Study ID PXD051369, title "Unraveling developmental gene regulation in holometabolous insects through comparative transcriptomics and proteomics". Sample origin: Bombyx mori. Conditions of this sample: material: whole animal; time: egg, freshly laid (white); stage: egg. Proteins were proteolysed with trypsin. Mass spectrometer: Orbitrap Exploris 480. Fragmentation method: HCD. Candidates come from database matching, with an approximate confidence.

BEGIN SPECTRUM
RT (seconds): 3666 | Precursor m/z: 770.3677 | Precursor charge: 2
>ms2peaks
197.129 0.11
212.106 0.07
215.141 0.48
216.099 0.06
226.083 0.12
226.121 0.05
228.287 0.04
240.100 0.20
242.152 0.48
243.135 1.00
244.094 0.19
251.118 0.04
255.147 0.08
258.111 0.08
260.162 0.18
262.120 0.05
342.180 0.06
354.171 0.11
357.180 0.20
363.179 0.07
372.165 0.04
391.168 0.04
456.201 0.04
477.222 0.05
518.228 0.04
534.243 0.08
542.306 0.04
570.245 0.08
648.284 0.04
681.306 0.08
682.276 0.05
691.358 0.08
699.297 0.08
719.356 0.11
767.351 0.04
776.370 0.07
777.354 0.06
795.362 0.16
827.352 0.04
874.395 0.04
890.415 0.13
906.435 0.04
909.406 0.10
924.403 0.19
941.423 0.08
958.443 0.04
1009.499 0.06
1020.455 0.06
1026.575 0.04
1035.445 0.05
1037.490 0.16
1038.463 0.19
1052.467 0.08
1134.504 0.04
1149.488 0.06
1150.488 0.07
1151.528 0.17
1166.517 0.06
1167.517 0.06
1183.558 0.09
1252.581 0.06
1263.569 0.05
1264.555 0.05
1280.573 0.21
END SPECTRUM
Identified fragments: y2+ = 260.162 | y8+ = 958.443 | y10+ = 1183.558 | b2+ = 243.135 | b3+ = 357.180 | b6+ = 719.356 | b7+ = 776.370 | b8+ = 890.415 | b9+ = 1037.490 | b10+ = 1151.528 | b11+ = 1280.573 | y2-H2O+ = 242.152 | y8-NH3+ = 941.423 | y10-NH3+ = 1166.517 | b9-NH3+ = 1020.455 | b10-NH3+ = 1134.504 | a2+ = 215.141 | a6+ = 691.358 | a11+ = 1252.581 | internal-NP = 212.106 | internal-EN-CO = 216.099 | internal-EN-H2O = 226.083 | internal-PQ = 226.121 | internal-EQ-H2O = 240.100 | internal-EN = 244.094 | internal-EQ = 258.111 | internal-NF = 262.120 | internal-PQH = 363.179 | internal-HGNF = 456.201 | internal-NPQH = 477.222 | internal-PQHGN = 534.243 | y10-NH3+ isotope = 1167.517
Suggested sequence: LENPQHGNFNEQL
Confidence: 99%
Molecular formula: C66H98N20O23
Calculated monoisotopic mass: 1538.7114 Da
Error: +6.2 ppm
Bond coverage: 9 of 12
Measured neutral mass: 1538.721 Da
Peptide ends: one end was not made by the enzyme